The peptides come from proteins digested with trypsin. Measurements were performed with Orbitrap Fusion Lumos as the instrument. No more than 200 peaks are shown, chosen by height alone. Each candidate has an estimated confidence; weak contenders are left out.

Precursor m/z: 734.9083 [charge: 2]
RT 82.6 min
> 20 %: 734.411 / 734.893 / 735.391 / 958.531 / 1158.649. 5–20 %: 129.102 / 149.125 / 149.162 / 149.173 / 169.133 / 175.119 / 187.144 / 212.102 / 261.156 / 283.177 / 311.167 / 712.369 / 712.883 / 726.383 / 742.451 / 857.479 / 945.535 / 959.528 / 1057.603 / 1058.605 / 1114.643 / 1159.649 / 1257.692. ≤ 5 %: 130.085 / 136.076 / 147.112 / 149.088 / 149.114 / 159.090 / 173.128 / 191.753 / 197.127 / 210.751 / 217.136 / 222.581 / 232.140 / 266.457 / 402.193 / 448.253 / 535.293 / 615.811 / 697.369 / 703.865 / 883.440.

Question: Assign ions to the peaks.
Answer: 175.119 [y1], 232.140 [y2], 742.451 [y7], 857.479 [y8], 958.531 [y9], 1057.603 [y10], 1158.649 [y11], 1257.692 [y12], 212.102 [b3], 311.167 [b4], 283.177 [a4], 726.383 [prec-NH3++], 169.133 [int PV-CO], 197.127 [int PV], 959.528 [y9 M+1], 1058.605 [y10 M+1], 1159.649 [y11 M+1]

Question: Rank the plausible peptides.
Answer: GGPVTVTDANLVLGR (0.99)

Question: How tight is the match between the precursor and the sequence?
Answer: Against the calculated m/z of 734.9095, the error is -1.7 ppm.

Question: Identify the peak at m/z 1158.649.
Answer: m/z 1158.649 = y11; the last 11 residues (TVTDANLVLGR), charge 1+.

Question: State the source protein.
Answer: 5-oxoprolinase (OPLAH, O14841), residues 386 to 400.